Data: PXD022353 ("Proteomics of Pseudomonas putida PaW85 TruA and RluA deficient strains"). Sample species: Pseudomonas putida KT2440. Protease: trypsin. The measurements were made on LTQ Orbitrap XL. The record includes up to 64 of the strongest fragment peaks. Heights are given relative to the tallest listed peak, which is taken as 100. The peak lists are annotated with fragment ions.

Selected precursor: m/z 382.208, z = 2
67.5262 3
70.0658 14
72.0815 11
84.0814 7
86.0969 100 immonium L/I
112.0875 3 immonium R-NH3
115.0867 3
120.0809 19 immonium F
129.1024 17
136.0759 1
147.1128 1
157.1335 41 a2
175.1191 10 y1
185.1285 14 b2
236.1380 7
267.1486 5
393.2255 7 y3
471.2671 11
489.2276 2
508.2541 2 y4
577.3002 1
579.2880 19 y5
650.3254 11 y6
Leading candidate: LAADFAR
Confidence: near certain, 99%
Modified residues: none
Elemental formula: C34H54N10O10
From protein: UDP-N-acetylmuramoyl-L-alanyl-D-glutamate--2,6-diaminopimelate ligase (murE, Q88N81)
Protein positions: 242-248
Precursor neutral mass: 762.401 Da